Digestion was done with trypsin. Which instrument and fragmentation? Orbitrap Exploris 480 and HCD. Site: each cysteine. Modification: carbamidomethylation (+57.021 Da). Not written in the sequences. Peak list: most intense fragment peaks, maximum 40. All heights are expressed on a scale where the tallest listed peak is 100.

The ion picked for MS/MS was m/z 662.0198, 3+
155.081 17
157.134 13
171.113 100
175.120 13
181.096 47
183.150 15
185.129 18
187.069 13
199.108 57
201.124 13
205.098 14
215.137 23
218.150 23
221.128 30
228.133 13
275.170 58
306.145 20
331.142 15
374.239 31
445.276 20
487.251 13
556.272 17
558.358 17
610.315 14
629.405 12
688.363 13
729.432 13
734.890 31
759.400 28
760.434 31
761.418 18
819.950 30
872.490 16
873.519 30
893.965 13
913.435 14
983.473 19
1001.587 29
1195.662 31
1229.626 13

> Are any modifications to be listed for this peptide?
Modifications to report: none.

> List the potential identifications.
1) PTFGICLGHQIMALAVGAK | very strong, 99%

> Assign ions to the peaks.
m/z 157.134: int AL-CO
m/z 171.113: a2
m/z 181.096: b2-H2O
m/z 185.129: int AL
m/z 199.108: b2
m/z 201.124: y2-NH3
m/z 205.098: int FG
m/z 218.150: y2
m/z 228.133: int AVG
m/z 275.170: y3
m/z 306.145: int TFG
m/z 331.142: int GIC
m/z 374.239: y4
m/z 445.276: y5
m/z 556.272: b10²⁺
m/z 558.358: y6
m/z 629.405: y7
m/z 734.890: y14²⁺
m/z 760.434: y8
m/z 819.950: y16²⁺
m/z 873.519: y9
m/z 983.473: b9
m/z 1001.587: y10
m/z 1195.662: y12